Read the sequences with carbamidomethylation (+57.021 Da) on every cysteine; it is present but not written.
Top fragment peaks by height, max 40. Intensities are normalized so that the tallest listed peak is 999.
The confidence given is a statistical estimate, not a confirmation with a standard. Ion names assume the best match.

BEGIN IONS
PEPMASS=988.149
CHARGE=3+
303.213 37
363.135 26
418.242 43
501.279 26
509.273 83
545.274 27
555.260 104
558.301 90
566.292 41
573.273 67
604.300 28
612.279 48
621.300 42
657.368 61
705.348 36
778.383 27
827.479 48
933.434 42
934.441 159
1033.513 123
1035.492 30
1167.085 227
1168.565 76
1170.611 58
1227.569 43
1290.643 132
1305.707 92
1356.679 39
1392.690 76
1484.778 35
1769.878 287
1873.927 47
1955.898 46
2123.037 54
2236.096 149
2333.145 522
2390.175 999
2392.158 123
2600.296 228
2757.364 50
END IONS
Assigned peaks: y5+ 501.279; y6+ 558.301; y7+ 657.368; y9+ 827.479; y13+ 1170.611; y15+ 1356.679; y16+ 1484.778; y19+ 1769.878; y23++ 1033.513; y24+ 2123.037; y25+ 2236.096; y26+ 2333.145; y26++ 1167.085; y27+ 2390.175; y29+ 2600.296; b4+ 363.135; b6+ 573.273; b6-CH4SO+ 509.273; b6-H2O+ 555.260; b7-CH4SO+ 566.292; b7-H2O+ 612.279; a6+ 545.274
ID: GM(+15.99)TGPIGPP(+15.99)GPAGAP(+15.99)GDKGESGAQGLVGPTGAR - very low

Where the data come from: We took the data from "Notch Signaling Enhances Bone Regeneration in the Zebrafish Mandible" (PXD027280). Species of origin: Danio rerio. The sample: material: regenerating mandible tissue. The digesting enzyme was trypsin. MS instrument: Q Exactive HF. Where isotope peaks gave a fragment's charge, it was converted to its singly charged m/z.